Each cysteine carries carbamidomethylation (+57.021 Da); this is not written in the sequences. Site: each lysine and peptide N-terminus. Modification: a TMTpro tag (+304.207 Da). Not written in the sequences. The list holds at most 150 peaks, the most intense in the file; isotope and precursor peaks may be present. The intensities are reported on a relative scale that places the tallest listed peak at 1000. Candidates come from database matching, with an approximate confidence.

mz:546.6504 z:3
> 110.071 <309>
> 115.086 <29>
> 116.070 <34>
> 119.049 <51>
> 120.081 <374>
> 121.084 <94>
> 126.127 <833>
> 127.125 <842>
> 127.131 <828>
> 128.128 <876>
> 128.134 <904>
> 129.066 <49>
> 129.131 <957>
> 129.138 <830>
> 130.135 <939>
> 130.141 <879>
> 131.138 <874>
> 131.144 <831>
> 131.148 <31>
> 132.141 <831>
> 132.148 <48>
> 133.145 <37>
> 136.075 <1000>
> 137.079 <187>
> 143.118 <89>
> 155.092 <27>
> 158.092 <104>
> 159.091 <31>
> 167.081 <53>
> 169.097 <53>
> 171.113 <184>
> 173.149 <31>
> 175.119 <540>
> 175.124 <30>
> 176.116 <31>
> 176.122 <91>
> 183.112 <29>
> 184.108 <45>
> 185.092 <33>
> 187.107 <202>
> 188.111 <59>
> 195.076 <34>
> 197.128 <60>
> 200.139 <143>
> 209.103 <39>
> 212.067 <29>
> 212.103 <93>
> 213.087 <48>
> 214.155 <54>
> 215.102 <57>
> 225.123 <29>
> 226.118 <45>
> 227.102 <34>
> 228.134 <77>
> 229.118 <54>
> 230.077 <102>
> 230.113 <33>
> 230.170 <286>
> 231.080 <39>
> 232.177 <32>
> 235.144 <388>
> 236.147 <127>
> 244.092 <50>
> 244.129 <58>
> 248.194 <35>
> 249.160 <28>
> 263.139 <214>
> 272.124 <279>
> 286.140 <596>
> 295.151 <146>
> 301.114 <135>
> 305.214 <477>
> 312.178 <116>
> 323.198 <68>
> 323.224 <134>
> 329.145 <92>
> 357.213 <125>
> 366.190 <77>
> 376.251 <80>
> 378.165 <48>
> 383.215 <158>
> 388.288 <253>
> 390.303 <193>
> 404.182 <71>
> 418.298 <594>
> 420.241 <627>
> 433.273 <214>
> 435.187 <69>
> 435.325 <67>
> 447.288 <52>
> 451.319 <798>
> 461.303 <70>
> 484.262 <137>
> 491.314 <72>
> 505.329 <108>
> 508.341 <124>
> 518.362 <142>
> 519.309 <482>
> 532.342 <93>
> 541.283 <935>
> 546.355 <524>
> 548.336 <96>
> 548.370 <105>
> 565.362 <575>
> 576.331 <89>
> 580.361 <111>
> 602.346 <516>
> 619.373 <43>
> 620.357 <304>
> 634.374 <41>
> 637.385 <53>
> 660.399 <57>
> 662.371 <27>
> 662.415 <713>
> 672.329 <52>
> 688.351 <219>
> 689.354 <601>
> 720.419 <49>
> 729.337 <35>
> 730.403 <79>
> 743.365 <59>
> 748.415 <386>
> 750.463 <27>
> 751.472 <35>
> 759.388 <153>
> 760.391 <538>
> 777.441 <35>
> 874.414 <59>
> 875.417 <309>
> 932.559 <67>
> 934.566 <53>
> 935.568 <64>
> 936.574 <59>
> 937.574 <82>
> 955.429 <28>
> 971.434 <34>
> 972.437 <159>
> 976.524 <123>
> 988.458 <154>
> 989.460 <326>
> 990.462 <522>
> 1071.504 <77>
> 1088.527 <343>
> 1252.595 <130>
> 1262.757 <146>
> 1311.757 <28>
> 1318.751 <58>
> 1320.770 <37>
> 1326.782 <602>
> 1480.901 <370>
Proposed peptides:
- DVTQLDPNK | confident, 99%
Theoretical neutral mass: 1636.9281 Da
Intensity explained: 48%
Bond coverage: 8 of 8
Protein's organism: Mus musculus
Measured neutral mass: 1636.929 Da
Stretches of unproven order: none
Marked peaks:
| m/z | ion |
|---|---|
| 451.319 | y1 |
| 565.362 | y2 |
| 662.415 | y3 |
| 777.441 | y4 |
| 420.241 | b1 |
| 519.309 | b2 |
| 620.357 | b3 |
| 748.415 | b4 |
| 976.524 | b6 |
| 548.336 | y2-NH3 |
| 323.198 | y3-NH3++ |
| 602.346 | b3-H2O |
| 730.403 | b4-H2O |
| 491.314 | a2 |
| 720.419 | a4 |
| 305.214 | cleaved tag |
| 126.127 | reporter ion |
| 127.125 | reporter ion |
| 127.131 | reporter ion |
| 128.128 | reporter ion |
| 128.134 | reporter ion |
| 129.131 | reporter ion |
| 129.138 | reporter ion |
| 130.135 | reporter ion |
| 130.141 | reporter ion |
| 131.138 | reporter ion |
| 131.144 | reporter ion |
| 131.148 | reporter ion |
| 132.141 | reporter ion |
| 132.148 | reporter ion |
| 133.145 | reporter ion |

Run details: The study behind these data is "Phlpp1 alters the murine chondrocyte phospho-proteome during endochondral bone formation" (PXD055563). Taxonomy: Mus musculus. Experimental condition: material: chondrocytes; extract: total protein (unenriched); fraction: 01. Protease for the digest: trypsin. Data were collected on Orbitrap Fusion Lumos.